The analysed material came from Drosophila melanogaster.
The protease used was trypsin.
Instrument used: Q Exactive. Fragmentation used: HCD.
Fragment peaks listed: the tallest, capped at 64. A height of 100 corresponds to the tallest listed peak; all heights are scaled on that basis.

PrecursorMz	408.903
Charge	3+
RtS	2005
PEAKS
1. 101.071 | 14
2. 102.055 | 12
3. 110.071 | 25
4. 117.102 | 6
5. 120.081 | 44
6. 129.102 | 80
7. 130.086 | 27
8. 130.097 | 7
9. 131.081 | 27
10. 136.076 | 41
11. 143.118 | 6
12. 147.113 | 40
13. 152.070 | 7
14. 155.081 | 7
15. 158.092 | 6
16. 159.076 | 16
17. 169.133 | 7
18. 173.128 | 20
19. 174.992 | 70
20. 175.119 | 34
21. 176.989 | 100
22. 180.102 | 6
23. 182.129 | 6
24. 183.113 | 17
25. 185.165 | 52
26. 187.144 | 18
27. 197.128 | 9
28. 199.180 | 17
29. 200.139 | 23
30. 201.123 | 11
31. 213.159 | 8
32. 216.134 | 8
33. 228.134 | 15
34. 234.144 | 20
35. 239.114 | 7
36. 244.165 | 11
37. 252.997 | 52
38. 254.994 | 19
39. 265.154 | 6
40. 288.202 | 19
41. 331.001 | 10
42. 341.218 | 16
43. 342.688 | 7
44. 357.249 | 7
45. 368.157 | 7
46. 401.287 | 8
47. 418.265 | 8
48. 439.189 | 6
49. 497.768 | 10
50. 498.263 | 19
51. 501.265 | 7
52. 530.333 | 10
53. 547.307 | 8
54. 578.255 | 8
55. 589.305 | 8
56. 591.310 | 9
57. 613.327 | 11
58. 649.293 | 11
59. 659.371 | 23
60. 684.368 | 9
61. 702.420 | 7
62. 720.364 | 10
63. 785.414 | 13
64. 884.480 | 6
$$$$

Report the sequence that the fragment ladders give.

With m/z 408.903 and charge 3+, the precursor has a neutral mass of 1223.687 Da.

y series, reading in from the C-terminus, initial value water plus a proton (19.018):
y1 147.113: +128.095 = K
y2 234.144: +87.031 = S
y4 418.265: +184.121 = a gap that may be A + L/I (this step gives no order)
y5 547.307: +129.042 = E
y6 684.368: +137.061 = H
y7 785.414: +101.046 = T
y8 884.480: +99.066 = V
Beyond the last y ion, up to the whole peptide (MH+): 340.21 = an unread stretch

We read the b series from the N-terminus, starting from a proton (1.007):
b2 213.159: +212.152 = a gap that may be L/I + V (this step gives no order)
b3 341.218: +128.059 = Q

Combined: (212.152 Da)QVTHE(184.121 Da)SK. These steps give only the mass of each gap.

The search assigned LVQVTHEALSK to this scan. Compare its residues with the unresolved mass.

LV accounts for the 212.152 gap (calc. 212.152).
AL accounts for the 184.121 gap (calc. 184.121).
Calculated mass 1223.687 Da; observed 1223.687 Da.

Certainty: 0.99
Matched peaks: 147.113 y1+, 234.144 y2+, 418.265 y4+, 547.307 y5+, 684.368 y6+, 342.688 y6++, 785.414 y7+, 884.480 y8+, 213.159 b2+, 341.218 b3+, 129.102 y1-H2O+, 130.086 y1-NH3+, 216.134 y2-H2O+, 201.123 y4-NH3++, 265.154 y5-H2O++, 497.768 y9-H2O++, 498.263 y9-NH3++, 185.165 a2+, 368.157 THE internal, 439.189 THEA internal, 101.071 imm Q, 102.055 imm E, 110.071 imm H